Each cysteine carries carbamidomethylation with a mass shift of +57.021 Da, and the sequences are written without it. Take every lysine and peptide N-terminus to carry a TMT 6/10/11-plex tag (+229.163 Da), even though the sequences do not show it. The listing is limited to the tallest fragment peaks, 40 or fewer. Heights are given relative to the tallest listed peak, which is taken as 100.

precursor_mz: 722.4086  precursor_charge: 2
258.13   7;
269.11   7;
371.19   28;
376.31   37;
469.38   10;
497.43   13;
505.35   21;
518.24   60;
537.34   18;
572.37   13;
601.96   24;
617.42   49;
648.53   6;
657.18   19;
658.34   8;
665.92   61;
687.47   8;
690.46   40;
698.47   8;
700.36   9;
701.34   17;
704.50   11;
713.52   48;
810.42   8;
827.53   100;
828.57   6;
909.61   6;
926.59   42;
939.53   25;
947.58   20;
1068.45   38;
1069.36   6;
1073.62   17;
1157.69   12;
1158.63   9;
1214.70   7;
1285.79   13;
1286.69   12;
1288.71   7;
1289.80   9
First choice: GPLPETDEK
Assignment confidence: high, 95%
Runners-up: none found
Mods: only the fixed ones; Molecular formula: C58[13C]8H108N12[15N]2O21; Mass error: +0.3 ppm; Backbone bonds with an ion: 4 of 8; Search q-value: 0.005; Protein match: Protein FRA10AC1 (FRA10AC1, Q70Z53); Protein positions: 292-300; Measured neutral mass: 1442.803 Da; Residues the ladder does not order: P2-L3, P4-D7
Fragment matches:
  376.31 y1
  505.35 y2
  947.58 y6
  1157.69 y8
  497.43 b3
  939.53 b7
  1068.45 b8
  469.38 a3
  713.52 precursor-H2O²⁺
  1069.36 b8 iso1
  1158.63 y8 iso1

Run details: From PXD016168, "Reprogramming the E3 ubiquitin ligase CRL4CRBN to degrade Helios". Origin (species): Homo sapiens. The sample: run type: fraction series; strain: Jurkat; material: cells; health: T-cell acute lymphoblastic leukemia cell line; time: 4 hours; tmt channels: vehicle (DMSO) x3, ALV1 1 µM, ALV2 1 µM; fraction: 22. Protease for the digest: trypsin. Mass spectrometer Orbitrap Fusion Lumos, fragmentation CID. MS2 resolution: low (0.5 m/z tolerance).